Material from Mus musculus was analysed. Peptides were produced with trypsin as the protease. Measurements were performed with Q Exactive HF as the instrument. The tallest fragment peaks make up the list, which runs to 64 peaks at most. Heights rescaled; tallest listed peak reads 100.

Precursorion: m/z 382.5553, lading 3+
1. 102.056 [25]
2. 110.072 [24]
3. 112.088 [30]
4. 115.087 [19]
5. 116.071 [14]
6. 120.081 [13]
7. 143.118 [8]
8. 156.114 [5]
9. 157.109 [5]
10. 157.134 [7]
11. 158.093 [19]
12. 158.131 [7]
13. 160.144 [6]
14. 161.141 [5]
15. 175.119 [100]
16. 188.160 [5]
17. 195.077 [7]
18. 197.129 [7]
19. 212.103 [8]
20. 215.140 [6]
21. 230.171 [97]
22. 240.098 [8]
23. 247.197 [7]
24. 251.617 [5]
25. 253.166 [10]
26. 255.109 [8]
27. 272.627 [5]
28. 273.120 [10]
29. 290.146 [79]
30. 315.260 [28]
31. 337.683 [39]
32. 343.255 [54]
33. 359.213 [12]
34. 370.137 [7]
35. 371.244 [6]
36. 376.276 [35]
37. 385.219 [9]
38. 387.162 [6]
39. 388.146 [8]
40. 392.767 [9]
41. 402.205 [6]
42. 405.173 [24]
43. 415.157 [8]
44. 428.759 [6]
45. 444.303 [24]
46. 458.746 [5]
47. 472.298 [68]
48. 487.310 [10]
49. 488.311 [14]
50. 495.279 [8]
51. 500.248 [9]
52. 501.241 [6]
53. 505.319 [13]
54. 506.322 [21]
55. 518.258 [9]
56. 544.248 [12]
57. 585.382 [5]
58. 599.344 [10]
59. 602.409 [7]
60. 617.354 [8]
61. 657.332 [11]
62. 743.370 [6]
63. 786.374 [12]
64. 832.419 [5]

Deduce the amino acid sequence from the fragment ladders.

Neutral mass 1144.644 Da (precursor m/z 382.5553, 3+).

Start at 19.018 (water plus a proton) and follow the y series from the C-terminus:
y1 175.119: +156.101 = R
y2 290.146: +115.027 = D
y3 405.173: +115.027 = D
Final y -> MH+: 740.48 = unidentified residues

Start at 1.007 (a proton) and follow the b series from the N-terminus:
b1 343.255: +342.248 = L/I with the terminal +229.16
b2 472.298: +129.043 = E
b3 585.382: +113.084 = L/I

Between the cleavages of b 585.382 and y 405.173, by the precursor mass: 156.10 = R

The spectrum is assigned to (+229.16)-LELRDDR, calculated mass 1144.640 Da. Caveat: nothing in these steps tells L from I.

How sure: high
Ions assigned: y1 = 175.12, whole tag = 230.17, y2 = 290.15, b2 = 472.30, b1 = 343.26, y5^2+ = 337.68, imm(R-NH3) = 112.09, a1 = 315.26, imm(E) = 102.06, a2 = 444.30, y3 = 405.17, y1-NH3 = 158.09, y6-NH3 = 786.37, y4-NH3 = 544.25, y5-NH3 = 657.33, y2-NH3 = 273.12, internal LRD = 385.22, internal LRDD = 500.25, y3-NH3 = 388.15, b4^2+ = 371.24, b5^2+ = 428.76, y3-H2O = 387.16, y6^2+ = 402.21, b3 = 585.38, y1-H2O = 157.11, y4-NH3^2+ = 272.63